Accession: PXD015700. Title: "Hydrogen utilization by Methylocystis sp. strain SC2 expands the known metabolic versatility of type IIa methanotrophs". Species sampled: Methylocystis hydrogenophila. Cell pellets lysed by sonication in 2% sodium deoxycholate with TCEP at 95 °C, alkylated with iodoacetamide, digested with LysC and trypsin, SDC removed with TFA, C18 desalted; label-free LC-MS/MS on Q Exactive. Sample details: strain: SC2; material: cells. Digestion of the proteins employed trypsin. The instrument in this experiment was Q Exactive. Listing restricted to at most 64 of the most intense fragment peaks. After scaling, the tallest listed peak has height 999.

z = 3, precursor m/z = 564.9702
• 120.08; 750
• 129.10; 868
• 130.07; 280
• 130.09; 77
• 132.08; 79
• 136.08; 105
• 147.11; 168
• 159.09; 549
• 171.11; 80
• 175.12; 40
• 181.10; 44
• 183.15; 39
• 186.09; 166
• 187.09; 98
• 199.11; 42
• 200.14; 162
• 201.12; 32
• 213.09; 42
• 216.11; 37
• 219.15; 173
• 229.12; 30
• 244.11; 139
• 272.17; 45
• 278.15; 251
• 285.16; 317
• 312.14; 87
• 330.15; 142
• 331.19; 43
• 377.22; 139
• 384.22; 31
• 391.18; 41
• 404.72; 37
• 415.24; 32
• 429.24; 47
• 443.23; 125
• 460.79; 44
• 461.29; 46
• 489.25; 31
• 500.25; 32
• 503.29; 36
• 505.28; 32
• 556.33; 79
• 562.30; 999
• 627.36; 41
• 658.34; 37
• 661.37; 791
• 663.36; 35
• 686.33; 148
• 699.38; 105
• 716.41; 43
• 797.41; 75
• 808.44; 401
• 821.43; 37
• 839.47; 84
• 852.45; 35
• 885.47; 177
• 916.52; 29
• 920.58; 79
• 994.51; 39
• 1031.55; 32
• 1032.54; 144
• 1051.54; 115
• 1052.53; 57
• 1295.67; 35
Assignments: immonium F (120.08), y1-H2O (129.10), y1-NH3 (130.09), y1 (147.11), immonium W (159.09), int(LG) (171.11), int(PT-H2O) (181.10), int(GQ) (186.09), int(PT) (199.11), b2 (200.14), int(GW-CO) (216.11), int(GW) (244.11), y2 (278.15), int(VGQ) (285.16), int(PTM-H2O) (312.14), int(PTM) (330.15), y6(2+) (331.19), y3 (377.22), int(GWF) (391.18), y7(2+) (404.72), b8(2+) (443.23), y8-NH3(2+) (489.25), int(PTMLG) (500.25), y4 (505.28), y5 (562.30), y6 (661.37), b7 (699.38), y7 (808.44), b8 (885.47), y8 (994.51), b9 (1032.54), y9 (1051.54), y11 (1295.67)
Possible peptides: {"AKPTMLGWFVGQVMK": "99%"}
Elemental formula: C79H125N19O18S2
Theoretical neutral mass: 1691.8891 Da
Matched intensity: 78%
Bonds covered: 11 of 14
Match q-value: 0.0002